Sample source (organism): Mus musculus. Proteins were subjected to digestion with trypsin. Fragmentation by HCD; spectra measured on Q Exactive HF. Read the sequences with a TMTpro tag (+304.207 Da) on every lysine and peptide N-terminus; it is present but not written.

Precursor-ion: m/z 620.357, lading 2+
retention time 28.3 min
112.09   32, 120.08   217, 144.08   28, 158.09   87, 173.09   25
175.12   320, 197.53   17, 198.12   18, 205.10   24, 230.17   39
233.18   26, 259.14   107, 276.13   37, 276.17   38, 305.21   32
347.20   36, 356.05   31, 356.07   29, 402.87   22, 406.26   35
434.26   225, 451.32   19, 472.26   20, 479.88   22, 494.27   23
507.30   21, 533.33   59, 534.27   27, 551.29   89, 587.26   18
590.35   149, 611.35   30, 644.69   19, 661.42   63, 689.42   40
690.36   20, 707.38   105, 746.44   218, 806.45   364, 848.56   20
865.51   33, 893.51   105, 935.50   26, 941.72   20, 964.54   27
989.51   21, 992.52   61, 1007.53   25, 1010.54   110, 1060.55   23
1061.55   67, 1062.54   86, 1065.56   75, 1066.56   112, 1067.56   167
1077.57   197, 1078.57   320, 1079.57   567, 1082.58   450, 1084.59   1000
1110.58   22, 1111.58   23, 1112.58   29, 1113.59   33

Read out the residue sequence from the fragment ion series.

Precursor m/z 620.357, charge 2+, neutral mass 1238.699 Da.

y series from the C-terminal end, starting value H2O + H+ (19.018):
y1 175.12: +156.10 = R
y2 276.17: +101.05 = T
y3 347.20: +71.03 = A
y4 494.27: +147.07 = F
y5 551.29: +57.02 = G
y ion 707.38: +156.09 = tentatively R, or G + V, order unknown
y ion 806.45: +99.07 = V
Last y ion to MH+: 433.26 = E with the terminal +304.21

b series, N-terminal residue first, counted from a proton (1.007):
b1 434.26: +433.25 = E with the terminal +304.21
b2 533.33: +99.07 = V
b3 590.35: +57.02 = G
b4 689.42: +99.07 = V
b5 746.44: +57.02 = G
b6 893.51: +147.07 = F
b7 964.54: +71.03 = A
Final b -> MH+ less water: 257.16 = tentatively R + T, order unknown

The match is the peptide EVGVGFATR. Its calculated mass is 1238.694 Da.

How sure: near certain, 99%
Peaks accounted for: 112.09: imm. R-NH3; 120.08: imm. F; 158.09: y1-NH3; 175.12: y1; 259.14: y2-NH3; 276.13: internal-GFA; 276.17: y2; 305.21: tag ion; 347.20: y3; 406.26: a1; 434.26: b1; 494.27: y4; 533.33: b2; 534.27: y5-NH3; 551.29: y5; 590.35: b3; 611.35: prec-H2O^2+; 661.42: a4; 689.42: b4; 690.36: y7-NH3; 707.38: y7; 746.44: b5; 806.45: y8; 865.51: a6; 893.51: b6; 964.54: b7